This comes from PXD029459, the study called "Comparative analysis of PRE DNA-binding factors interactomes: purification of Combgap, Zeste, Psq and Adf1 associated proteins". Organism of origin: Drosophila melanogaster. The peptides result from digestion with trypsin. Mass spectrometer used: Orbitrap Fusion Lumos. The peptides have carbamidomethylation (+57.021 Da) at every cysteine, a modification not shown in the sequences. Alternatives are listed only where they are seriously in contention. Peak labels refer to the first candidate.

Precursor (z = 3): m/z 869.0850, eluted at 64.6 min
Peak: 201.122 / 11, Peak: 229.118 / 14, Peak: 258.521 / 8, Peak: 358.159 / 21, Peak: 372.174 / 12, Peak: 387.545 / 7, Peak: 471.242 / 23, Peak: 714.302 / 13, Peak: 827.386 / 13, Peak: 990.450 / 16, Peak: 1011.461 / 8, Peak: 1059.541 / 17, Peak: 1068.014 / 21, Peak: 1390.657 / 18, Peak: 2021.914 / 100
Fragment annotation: 201.122 [a2]; 229.118 [b2]; 358.159 [b3]; 372.174 [internal EEL]; 471.242 [b4]; 827.386 [y7]; 990.450 [y8]; 1011.461 [y17 2+]; 1068.014 [y18 2+]; 1390.657 [y12]; 2021.914 [y17]
Sequences that fit:
1. VEELITEQCLADTLYLTEHDGR (very likely, 90%)
Monoisotopic mass: 2604.2377 Da | Error: -1.8 ppm | Backbone bonds with an ion: 7 of 21 | Source protein: Set1/Ash2 histone methyltransferase complex subunit ASH2 (ash2, Q94545) | Location: 527-548 | Organism: Drosophila melanogaster